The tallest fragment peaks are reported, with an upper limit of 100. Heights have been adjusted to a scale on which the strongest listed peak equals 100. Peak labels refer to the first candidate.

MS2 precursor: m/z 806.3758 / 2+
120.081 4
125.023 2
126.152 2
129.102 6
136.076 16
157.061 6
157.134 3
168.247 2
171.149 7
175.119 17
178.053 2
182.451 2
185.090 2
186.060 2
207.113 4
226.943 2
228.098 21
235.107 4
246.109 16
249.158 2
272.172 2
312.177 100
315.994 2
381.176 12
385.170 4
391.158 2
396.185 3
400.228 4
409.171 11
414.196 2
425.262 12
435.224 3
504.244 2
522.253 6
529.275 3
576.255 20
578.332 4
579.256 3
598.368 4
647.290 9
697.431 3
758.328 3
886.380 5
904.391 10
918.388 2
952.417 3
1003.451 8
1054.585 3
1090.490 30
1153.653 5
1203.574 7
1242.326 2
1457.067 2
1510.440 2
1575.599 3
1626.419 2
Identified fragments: 175.119 -> y1 +R, 312.177 -> y2 +H, 425.262 -> y3 +I, 576.255 -> y4 +C[+47.9847], 647.290 -> y5 +A, 904.391 -> y7 +EQ, 1003.451 -> y8 +V, 1090.490 -> y9 +S, 1203.574 -> y10 +L, 246.109 -> b3 +SSA, 409.171 -> b4 +Y, 522.253 -> b5 +L, 758.328 -> y6-NH3, 886.380 -> y7-H2O, 157.061 -> b2-H2O, 228.098 -> b3-H2O, 391.158 -> b4-H2O, 504.244 -> b5-H2O, 381.176 -> a4, 207.113 -> int AY-CO, 235.107 -> int AY, 435.224 -> int SAYL, 136.076 -> immonium Y
Best match: SSAYLSVEQAC[+47.9847]IHR
Match probability: 90%
Competing matches: n/a
PTMs: trioxidation on C11
Chemical formula: C66H106N20O25S
Calculated monoisotopic mass: 1610.7359 Da
Error: +0.7 ppm
Intensity explained: 77%
Bond coverage: 10 of 13
Neutral mass: 1610.737 Da
Residues whose order the peaks leave open: S1-A3, E8-Q9

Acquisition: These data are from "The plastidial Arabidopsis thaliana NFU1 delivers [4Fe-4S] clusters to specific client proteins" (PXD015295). The biological source of the sample is Arabidopsis thaliana. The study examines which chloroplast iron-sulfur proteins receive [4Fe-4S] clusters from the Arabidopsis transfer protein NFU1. Experimental condition: material: seedlings; time: 14 days; extract: anti-GFP co-immunoprecipitate. The sample was digested using trypsin. MS used: Q Exactive. The software merged each recognised isotope cluster into one peak at charge 1.